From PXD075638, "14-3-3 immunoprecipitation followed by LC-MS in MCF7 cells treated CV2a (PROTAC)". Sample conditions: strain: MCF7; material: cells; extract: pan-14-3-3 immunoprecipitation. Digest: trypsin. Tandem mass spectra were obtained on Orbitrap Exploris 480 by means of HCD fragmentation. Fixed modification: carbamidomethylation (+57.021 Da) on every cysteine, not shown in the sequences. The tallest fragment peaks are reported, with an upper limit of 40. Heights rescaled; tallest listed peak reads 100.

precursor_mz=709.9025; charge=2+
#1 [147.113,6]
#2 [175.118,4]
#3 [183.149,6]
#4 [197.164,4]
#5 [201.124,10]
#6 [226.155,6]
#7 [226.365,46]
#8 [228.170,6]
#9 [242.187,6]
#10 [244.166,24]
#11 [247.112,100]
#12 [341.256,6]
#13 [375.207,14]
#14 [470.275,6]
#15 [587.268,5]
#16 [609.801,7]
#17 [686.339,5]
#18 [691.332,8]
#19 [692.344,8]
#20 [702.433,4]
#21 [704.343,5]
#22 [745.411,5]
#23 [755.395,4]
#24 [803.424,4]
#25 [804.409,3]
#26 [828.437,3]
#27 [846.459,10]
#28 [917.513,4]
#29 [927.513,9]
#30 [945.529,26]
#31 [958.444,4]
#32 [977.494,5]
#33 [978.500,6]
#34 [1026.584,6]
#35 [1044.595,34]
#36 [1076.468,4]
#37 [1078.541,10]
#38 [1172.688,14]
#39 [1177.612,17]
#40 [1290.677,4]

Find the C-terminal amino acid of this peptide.
M (methionine).

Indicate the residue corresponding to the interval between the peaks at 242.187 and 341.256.
gap=99.069; residue=valine (V); residue mass=99.068

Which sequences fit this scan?
KIVTSSETVVKPM (confidence 99%)

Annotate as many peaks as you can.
{"y2+": 247.112, "b10+": 1044.595, "b9+": 945.529, "y11+": 1177.612, "y3+": 375.207, "b11+": 1172.688, "y10+": 1078.541, "b8+": 846.459, "internal VT": 201.124, "b9-H2O+": 927.513, "internal VK": 228.170, "b3+": 341.256, "b10-H2O+": 1026.584, "b2+": 242.187, "internal KP": 226.155, "b7+": 745.411, "y9+": 977.494, "y7+": 803.424, "b8-H2O+": 828.437}

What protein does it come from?
Unconventional myosin-Vc (MYO5C, Q9NQX4), residues 377 to 389.

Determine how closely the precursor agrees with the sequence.
Since the calculated m/z is 709.8998, the error works out to +3.8 ppm.

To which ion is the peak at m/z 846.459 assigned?
The peak at m/z 846.459 is assigned to b8+, which represents the first 8 residues (KIVTSSET), charge 1+.